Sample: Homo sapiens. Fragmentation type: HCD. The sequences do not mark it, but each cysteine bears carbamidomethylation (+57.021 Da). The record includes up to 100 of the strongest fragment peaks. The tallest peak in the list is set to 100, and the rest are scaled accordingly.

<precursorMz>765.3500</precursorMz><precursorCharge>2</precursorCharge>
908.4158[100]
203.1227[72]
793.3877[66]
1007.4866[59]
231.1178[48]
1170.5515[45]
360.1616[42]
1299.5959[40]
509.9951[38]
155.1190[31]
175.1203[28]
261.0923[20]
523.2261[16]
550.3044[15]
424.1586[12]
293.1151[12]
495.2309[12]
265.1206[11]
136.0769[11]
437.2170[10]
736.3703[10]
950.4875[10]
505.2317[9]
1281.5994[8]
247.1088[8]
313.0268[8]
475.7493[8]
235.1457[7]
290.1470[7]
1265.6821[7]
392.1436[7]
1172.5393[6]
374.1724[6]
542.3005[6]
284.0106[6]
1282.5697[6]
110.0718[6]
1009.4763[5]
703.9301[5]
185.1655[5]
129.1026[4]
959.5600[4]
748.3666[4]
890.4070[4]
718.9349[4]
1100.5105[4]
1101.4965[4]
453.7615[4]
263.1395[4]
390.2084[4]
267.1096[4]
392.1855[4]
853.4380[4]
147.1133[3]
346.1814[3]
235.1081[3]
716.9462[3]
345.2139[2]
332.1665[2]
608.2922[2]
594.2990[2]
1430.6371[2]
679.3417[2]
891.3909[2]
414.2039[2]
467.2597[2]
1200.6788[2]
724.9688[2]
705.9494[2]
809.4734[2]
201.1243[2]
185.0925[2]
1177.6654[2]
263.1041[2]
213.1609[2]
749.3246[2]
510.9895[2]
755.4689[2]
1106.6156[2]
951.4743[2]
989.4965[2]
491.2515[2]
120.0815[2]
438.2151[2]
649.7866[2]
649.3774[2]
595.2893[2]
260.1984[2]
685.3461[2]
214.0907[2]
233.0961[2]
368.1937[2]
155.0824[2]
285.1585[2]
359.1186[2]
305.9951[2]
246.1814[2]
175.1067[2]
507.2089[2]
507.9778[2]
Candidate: VMEYVDGGELFDR (0.90)
Molecular formula: C67H100N16O23S
Calculated monoisotopic mass: 1528.6868 Da
Intensity explained: 72%
Identified fragments: 175.1203 is y1+; 290.1470 is y2+; 437.2170 is y3+; 550.3044 is y4+; 679.3417 is y5+; 736.3703 is y6+; 793.3877 is y7+; 908.4158 is y8+; 1007.4866 is y9+; 1170.5515 is y10+; 1299.5959 is y11+; 1430.6371 is y12+; 231.1178 is b2+; 360.1616 is b3+; 523.2261 is b4+; 890.4070 is y8-H2O+; 891.3909 is y8-NH3+; 1282.5697 is y11-NH3+; 203.1227 is a2+; 332.1665 is a3+; 495.2309 is a4+; 233.0961 is int ME-CO; 235.1081 is int FD-CO; 235.1457 is int YV-CO; 261.0923 is int ME; 263.1041 is int FD; 263.1395 is int YV; 265.1206 is int EY-CO; 293.1151 is int EY; 374.1724 is int EYV-H2O; 390.2084 is int ELF; 392.1855 is int EYV; 424.1586 is int MEY; 505.2317 is int ELFD; 507.2089 is int EYVD; 120.0815 is imm. F; 136.0769 is imm. Y